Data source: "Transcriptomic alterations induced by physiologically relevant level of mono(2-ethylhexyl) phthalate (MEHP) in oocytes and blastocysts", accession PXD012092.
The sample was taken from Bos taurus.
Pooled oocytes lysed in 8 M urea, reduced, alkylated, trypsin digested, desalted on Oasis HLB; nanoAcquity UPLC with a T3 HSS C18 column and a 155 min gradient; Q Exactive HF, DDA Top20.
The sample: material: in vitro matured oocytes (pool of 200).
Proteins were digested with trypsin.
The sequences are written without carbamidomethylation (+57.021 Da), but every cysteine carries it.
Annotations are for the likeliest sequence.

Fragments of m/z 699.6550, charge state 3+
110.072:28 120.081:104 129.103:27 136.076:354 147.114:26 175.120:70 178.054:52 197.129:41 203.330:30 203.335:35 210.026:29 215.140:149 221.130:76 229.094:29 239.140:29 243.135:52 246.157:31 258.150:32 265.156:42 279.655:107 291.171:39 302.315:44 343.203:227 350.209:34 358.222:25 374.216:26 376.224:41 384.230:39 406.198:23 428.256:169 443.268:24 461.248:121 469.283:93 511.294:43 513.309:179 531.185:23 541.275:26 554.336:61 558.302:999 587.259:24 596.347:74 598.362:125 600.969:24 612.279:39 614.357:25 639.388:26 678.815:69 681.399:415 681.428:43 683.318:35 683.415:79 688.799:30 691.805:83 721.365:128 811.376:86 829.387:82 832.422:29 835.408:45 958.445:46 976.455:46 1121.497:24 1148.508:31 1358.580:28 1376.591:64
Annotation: y1 (175.120), y2 (246.157), y3 (374.216), y4 (461.248), y5 (558.302), y5^2 (279.655), y6 (721.365), y7 (835.408), y10 (1121.497), b2 (243.135), b3 (406.198), b7 (829.387), b8 (976.455), b10 (1148.508), b12 (1376.591), b12^2 (688.799), y5-17 (541.275), b5-18 (612.279), b6-18 (683.318), b7-18 (811.376), b8-18 (958.445), b12-18 (1358.580), a2 (215.140), int NN (229.094), immonium H (110.072), immonium F (120.081), immonium Y (136.076)
Possible identities: {"ELYSHAQFGDNNYPSQAR": "secure, 99%"}
Modifications: none | Formula: C91H129N27O31 | Error: +4.0 ppm | Share of listed intensity explained: 53% | Backbone bonds with an ion: 12 of 17 | Protein's organism: Bos taurus | Neutral mass: 2095.943 Da | Residues the ladder does not order: E1-L2, S4-Q7, G9-D10